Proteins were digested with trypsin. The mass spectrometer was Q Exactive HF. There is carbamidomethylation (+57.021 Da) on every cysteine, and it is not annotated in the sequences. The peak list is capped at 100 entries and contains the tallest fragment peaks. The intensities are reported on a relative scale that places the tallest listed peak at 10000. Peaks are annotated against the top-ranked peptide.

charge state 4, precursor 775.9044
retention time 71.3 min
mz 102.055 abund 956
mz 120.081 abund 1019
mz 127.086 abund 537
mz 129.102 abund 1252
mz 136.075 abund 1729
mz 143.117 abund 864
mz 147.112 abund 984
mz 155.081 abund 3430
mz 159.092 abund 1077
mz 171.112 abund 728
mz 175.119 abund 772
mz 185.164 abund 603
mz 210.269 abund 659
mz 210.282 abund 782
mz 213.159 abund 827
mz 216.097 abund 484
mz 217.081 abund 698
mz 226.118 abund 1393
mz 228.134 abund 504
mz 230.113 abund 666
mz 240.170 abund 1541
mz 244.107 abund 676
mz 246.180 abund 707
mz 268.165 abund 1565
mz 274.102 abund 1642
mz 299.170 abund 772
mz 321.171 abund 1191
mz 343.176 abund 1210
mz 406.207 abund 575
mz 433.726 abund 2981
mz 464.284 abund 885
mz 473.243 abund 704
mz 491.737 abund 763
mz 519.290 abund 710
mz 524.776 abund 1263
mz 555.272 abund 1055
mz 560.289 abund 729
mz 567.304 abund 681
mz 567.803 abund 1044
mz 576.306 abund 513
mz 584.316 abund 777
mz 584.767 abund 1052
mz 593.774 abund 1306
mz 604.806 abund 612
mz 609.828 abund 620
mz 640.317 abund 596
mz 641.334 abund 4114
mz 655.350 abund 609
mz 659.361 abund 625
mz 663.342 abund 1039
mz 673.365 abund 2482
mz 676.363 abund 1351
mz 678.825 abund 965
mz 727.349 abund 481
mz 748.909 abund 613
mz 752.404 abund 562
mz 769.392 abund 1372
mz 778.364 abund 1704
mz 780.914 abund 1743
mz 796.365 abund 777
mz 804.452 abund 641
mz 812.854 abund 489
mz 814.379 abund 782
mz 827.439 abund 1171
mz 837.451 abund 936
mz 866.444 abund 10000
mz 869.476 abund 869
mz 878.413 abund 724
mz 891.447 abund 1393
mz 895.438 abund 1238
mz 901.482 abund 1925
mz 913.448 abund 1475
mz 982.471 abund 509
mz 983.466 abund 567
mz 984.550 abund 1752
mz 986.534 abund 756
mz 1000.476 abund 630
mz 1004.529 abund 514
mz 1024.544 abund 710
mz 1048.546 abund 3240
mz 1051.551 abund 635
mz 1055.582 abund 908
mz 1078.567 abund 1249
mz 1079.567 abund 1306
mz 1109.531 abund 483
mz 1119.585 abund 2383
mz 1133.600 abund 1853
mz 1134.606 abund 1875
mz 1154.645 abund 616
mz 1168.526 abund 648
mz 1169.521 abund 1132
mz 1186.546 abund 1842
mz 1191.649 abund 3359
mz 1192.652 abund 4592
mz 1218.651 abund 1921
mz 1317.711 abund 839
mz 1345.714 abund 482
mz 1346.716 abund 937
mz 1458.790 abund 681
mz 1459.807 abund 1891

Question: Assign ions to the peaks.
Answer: {"147.112": "y1", "246.180": "y2", "464.284": "y4", "676.363": "y6", "804.452": "y7", "1048.546": "y9", "524.776": "y9 2+", "1119.585": "y10", "560.289": "y10 2+", "1218.651": "y11", "609.828": "y11 2+", "1317.711": "y12", "659.361": "y12 2+", "752.404": "y13 2+", "780.914": "y14 2+", "837.451": "y15 2+", "901.482": "y17 2+", "986.534": "y19 2+", "640.317": "b5", "727.349": "b6", "814.379": "b7", "913.448": "b8", "1000.476": "b9", "1186.546": "b11", "593.774": "b11 2+", "678.825": "b13 2+", "129.102": "y1-H2O", "984.550": "y9-CH4SO", "1055.582": "y10-CH4SO", "1154.645": "y11-CH4SO", "748.909": "y14-CH4SO 2+", "796.365": "b7-H2O", "895.438": "b8-H2O", "982.471": "b9-H2O", "491.737": "b9-H2O 2+", "1168.526": "b11-H2O", "1169.521": "b11-NH3", "584.767": "b11-H2O 2+", "228.134": "internal GIG", "268.165": "internal VAP", "274.102": "internal SEG", "299.170": "internal GIGA", "343.176": "internal GWV", "102.055": "immonium E", "120.081": "immonium F", "159.092": "immonium W", "983.466": "b9-H2O M+1"}

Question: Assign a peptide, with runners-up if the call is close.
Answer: QFNHLSSVSEGIGALGWVVAPM[Oxidation]KPDAFVK, near certain
Probably co-isolated: GPPGPPGLPGPPGLPGLPGAPAGPSGR (3+), giving b2 155.081, y1 175.119, b5 406.207, y5 473.243, y7 641.334, b8 673.365, y9 769.392, b10 827.439, y10 866.444, b13 1078.567, y13 1133.600, b14 1191.649, b16 1345.714